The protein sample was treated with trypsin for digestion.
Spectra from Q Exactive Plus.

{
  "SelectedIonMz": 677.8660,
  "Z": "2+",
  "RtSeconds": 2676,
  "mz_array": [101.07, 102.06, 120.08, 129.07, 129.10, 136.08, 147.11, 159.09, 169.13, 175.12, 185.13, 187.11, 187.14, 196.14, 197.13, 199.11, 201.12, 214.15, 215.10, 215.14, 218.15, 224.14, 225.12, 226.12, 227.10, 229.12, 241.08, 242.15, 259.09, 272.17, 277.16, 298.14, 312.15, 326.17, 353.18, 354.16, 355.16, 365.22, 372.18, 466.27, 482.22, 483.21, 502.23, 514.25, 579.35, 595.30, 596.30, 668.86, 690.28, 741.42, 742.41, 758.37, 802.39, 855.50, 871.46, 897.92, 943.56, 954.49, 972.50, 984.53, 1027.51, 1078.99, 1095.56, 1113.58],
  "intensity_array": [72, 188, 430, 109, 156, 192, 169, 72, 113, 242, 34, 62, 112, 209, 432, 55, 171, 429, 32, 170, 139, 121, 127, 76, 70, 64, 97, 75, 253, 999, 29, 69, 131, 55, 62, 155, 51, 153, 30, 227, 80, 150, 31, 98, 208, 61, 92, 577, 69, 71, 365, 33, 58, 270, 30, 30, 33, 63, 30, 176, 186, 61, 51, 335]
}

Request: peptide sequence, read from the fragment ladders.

The precursor at m/z 677.8660 with charge 2+ has a neutral mass of 1353.717 Da.

Stepping through the y ions from the C-terminus, beginning from water plus a proton (19.018):
y1 147.11: +128.09 = K
y2 218.15: +71.04 = A
y3 365.22: +147.07 = F
y4 466.27: +101.05 = T
y5 579.35: +113.08 = L/I
y6 742.41: +163.06 = Y
y7 855.50: +113.09 = L/I
y8 984.53: +129.03 = E
y9 1113.58: +129.05 = E
From the final y ion to the full peptide (MH+): 241.14 = a gap that could be L/I + Q

From these steps alone: <gap 241.14>EELYLTFAK. L stands for leucine or isoleucine, which have the same mass.

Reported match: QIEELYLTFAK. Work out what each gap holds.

Gap 241.14 -> QI (241.143)
The peptide's calculated mass is 1353.718 Da.

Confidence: confident, 99%
Annotation: 147.11: y1 | 218.15: y2 | 365.22: y3 | 466.27: y4 | 579.35: y5 | 742.41: y6 | 855.50: y7 | 984.53: y8 | 1113.58: y9 | 242.15: b2 | 129.10: y1-H2O | 201.12: y2-NH3 | 1095.56: y9-H2O | 224.14: b2-H2O | 225.12: b2-NH3 | 353.18: b3-H2O | 354.16: b3-NH3 | 482.22: b4-H2O | 483.21: b4-NH3 | 595.30: b5-H2O | 596.30: b5-NH3 | 758.37: b6-H2O | 871.46: b7-H2O | 972.50: b8-H2O | 101.07: a1 | 214.15: a2 | 668.86: precursor-H2O++ | 187.14: internal LT-CO | 197.13: internal LT-H2O | 215.14: internal LT | 241.08: internal EE-H2O | 259.09: internal EE | 277.16: internal LY | 372.18: internal IEE | 102.06: imm. E | 120.08: imm. F | 136.08: imm. Y